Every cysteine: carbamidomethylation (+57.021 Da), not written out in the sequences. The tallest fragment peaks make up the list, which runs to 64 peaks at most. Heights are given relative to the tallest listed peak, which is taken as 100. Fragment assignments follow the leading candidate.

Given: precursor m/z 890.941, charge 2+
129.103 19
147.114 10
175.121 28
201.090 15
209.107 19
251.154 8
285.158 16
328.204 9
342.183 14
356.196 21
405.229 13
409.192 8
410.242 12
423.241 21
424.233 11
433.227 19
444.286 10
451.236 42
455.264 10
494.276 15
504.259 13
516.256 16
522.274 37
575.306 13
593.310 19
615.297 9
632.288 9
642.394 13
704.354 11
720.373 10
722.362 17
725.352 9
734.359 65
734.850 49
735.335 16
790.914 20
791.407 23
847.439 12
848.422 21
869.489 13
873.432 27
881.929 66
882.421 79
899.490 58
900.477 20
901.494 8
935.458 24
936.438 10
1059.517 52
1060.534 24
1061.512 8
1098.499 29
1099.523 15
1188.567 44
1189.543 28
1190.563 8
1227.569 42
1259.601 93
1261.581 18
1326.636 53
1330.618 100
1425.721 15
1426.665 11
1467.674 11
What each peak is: y1+ (175.12), y6+ (642.39), y8+ (899.49), y9+ (1059.52), y10+ (1188.57), y11+ (1259.60), y13++ (734.36), b2+ (201.09), b4+ (451.24), b5+ (522.27), b6+ (593.31), b7+ (722.36), y13-H2O++ (725.35), b4-H2O+ (433.23), b5-H2O+ (504.26), b6-H2O+ (575.31), b7-H2O+ (704.35), a4+ (423.24), a5+ (494.28), parent-H2O++ (881.93), parent-NH3++ (882.42), HA internal (209.11), LH internal (251.15)
Sequences that fit:
1) EALHAAECPCGPSLIR (0.99)
Elemental formula: C74H121N23O24S2; Monoisotopic mass: 1779.8396 Da; Bonds covered: 9 of 15; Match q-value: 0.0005; From protein: Holocytochrome c-type synthase (HCCS, P53701); Termini: one end was not made by the enzyme

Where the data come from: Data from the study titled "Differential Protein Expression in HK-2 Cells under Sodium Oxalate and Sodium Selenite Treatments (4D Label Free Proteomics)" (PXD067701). The analysed material came from Homo sapiens. The sample: strain: HK-2; material: cells. Digestion enzyme: trypsin. The mass spectrometer used was Q Exactive, with HCD as the fragmentation method.